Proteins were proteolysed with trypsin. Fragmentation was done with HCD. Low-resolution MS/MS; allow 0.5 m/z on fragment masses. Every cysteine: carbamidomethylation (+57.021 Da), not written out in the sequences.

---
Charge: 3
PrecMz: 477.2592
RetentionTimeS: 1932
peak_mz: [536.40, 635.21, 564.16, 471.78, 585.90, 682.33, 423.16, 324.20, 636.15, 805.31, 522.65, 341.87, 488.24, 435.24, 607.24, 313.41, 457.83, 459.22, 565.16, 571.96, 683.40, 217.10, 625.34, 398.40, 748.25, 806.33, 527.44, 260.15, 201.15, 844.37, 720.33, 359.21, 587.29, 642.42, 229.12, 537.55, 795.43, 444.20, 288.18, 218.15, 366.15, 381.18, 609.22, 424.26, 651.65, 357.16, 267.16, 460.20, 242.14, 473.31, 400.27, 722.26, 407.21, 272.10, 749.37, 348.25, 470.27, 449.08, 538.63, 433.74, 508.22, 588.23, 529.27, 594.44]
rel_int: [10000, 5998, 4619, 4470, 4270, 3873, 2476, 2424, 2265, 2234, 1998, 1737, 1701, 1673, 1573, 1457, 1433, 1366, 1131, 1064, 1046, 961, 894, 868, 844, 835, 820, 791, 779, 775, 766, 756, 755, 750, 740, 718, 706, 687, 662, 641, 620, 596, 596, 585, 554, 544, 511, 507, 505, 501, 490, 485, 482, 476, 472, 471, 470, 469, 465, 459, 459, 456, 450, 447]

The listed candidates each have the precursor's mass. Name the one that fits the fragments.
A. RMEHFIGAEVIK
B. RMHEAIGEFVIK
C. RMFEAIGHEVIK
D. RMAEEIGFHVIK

Option C.

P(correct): 99%
Peak assignments: {"y2-18": 242.14, "b2": 288.18, "y5^2": 313.41, "y6^2": 341.87, "y3": 359.21, "y7^2": 398.40, "a3": 407.21, "y8^2": 433.74, "b3": 435.24, "y4-18": 470.27, "b8^2": 471.78, "y4": 488.24, "b9^2": 536.40, "b4": 564.16, "b4 M+1": 565.16, "y10^2": 571.96, "b10^2": 585.90, "y5-18 or a5": 607.24, "y5": 625.34, "b5": 635.21, "b5 M+1": 636.15, "b11^2": 642.42, "y6": 682.33, "y6 M+1": 683.40, "b6": 748.25, "b6 M+1": 749.37, "y7": 795.43, "b7": 805.31, "b7 M+1": 806.33}